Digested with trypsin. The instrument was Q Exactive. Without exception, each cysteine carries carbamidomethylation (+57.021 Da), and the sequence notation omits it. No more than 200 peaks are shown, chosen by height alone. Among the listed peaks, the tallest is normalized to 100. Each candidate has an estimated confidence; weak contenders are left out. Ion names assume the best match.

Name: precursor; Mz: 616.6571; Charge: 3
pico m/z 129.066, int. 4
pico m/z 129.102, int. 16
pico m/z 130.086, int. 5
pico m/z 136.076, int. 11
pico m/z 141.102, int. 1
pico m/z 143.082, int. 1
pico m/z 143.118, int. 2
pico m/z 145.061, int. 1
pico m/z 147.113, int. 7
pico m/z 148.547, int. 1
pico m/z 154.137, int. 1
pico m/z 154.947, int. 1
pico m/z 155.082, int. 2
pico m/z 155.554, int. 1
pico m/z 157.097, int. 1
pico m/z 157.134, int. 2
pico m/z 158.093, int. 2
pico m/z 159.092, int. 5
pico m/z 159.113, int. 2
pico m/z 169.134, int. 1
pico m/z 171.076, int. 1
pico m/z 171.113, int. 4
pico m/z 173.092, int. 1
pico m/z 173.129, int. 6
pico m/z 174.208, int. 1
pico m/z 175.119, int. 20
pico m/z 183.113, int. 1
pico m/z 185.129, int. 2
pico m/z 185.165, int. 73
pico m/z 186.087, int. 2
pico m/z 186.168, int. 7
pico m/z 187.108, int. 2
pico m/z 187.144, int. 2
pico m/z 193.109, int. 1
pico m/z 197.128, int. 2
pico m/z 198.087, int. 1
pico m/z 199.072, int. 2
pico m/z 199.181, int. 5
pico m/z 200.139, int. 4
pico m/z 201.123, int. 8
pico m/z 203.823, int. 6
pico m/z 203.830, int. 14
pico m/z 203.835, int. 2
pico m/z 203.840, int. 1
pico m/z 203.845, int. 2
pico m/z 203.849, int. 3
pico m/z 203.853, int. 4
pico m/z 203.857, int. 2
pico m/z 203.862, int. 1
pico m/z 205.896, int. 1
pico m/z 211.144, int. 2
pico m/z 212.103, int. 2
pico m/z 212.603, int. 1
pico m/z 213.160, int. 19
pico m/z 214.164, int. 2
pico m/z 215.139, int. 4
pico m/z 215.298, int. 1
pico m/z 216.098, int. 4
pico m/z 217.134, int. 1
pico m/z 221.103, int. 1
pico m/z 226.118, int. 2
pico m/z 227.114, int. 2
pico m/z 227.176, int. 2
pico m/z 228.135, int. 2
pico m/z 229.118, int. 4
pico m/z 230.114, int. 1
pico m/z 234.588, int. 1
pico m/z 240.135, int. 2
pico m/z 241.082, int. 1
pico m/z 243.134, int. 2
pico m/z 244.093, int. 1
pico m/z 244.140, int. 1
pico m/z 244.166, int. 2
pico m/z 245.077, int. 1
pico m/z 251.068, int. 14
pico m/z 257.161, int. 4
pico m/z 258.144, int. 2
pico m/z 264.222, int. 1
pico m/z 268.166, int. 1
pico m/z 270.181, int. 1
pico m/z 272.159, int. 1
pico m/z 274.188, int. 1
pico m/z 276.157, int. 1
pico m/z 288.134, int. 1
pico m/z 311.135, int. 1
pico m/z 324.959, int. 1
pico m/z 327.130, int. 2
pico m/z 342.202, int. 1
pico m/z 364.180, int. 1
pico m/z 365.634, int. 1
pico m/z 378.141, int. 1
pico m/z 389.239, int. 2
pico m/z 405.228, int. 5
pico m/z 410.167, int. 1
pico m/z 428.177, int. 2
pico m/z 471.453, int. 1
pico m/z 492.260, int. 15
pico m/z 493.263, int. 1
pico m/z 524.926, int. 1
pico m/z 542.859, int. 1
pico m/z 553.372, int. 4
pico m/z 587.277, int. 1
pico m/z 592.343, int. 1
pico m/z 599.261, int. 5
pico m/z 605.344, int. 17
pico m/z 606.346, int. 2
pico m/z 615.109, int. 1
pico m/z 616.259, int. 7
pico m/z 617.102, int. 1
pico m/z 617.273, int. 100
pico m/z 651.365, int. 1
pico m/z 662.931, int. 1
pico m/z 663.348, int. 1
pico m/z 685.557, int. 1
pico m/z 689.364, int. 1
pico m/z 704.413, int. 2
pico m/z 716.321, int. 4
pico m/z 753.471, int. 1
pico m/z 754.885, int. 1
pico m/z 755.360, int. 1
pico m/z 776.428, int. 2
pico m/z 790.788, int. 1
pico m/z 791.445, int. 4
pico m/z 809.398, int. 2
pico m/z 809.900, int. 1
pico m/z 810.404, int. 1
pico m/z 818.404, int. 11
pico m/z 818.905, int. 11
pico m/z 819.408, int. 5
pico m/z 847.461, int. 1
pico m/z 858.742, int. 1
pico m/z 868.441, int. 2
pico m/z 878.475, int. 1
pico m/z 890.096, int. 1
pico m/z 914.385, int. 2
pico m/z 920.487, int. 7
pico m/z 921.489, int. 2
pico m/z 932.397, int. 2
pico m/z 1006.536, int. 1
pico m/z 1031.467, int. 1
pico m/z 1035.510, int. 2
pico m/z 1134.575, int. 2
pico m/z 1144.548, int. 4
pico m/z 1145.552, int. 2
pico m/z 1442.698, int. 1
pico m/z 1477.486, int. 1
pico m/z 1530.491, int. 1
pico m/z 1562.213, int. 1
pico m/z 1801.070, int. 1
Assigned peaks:
175.12 → y1 +R
274.19 → y2 +V
405.23 → y3 +M
492.26 → y4 +S
605.34 → y5 +L
704.41 → y6 +V
791.45 → y7 +S
920.49 → y8 +E
1035.51 → y9 +D
1134.58 → y10 +V
689.36 → y12²⁺ +SR
818.40 → y14²⁺ +EE
213.16 → b2 +LV
342.20 → b3 +E
1144.55 → b10
158.09 → y1-NH3
257.16 → y2-NH3
809.40 → y14-H2O²⁺
185.17 → a2
159.11 → int SV-CO
173.13 → int LS-CO
183.11 → int LS-H2O
187.11 → int SV
201.12 → int LS
229.12 → int VE
244.14 → int SR
245.08 → int DE
186.17 → a2+i
214.16 → b2+i
493.26 → y4+i
606.35 → y5+i
809.90 → y14-H2O²⁺+i
810.40 → y14-H2O²⁺+2i
818.91 → y14²⁺+i
819.41 → y14²⁺+2i
921.49 → y8+i
1145.55 → b10+i
Best candidate: LVEESRVDESVLSMVR, confident
Molecular formula: C77H134N22O28S | Calculated monoisotopic mass: 1846.9459 Da | Matched intensity: 41% | Observed mass: 1846.949 Da | Order not fixed by the main ion series: L1-V2, S5-R6